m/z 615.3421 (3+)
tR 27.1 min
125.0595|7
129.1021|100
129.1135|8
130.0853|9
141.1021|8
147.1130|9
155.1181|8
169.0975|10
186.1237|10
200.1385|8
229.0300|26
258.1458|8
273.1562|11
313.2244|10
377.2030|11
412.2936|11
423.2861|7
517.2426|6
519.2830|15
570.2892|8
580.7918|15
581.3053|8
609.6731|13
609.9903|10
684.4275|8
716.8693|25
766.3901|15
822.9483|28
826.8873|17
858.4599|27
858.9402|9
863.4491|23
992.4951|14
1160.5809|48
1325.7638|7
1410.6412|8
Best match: KALVSGKPAESSAVAATEK (99%)
Formula: C79H138N22O28
Mass error: -0.3 ppm
Bonds covered: 10 of 18
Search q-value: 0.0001
From protein: NADH dehydrogenase [ubiquinone] 1 alpha subcomplex subunit 7 (NDUFA7, O95182)
Protein positions: 74-92
Protein's organism: Homo sapiens
Precursor neutral mass: 1843.004 Da
Peak labels: y1-H2O = 129.1021, y12 = 1160.5809, y17^2 = 822.9483, y18^2 = 858.4599, y15^2 = 716.8693, y9 = 863.4491, y16^2 = 766.3901, y5 = 519.2830, y12^2 = 580.7918, y10 = 992.4951, precursor-NH3^3 = 609.6731, internal SGK = 273.1562, y3 = 377.2030, b4 = 412.2936, b3 = 313.2244, internal PA = 169.0975, internal GK = 186.1237, y1-NH3 = 130.0853, y1 = 147.1130, b7 = 684.4275, b2 = 200.1385, y2-H2O = 258.1458, internal PA-CO = 141.1021, b14 = 1325.7638

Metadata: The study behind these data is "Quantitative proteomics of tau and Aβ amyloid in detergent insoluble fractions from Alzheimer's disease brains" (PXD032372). Sample: Homo sapiens. Experimental condition: material: frontal cortex; clinical group: Alzheimer's disease. The protease used was Lys-N. Note that the data were acquired on Orbitrap Eclipse with HCD fragmentation.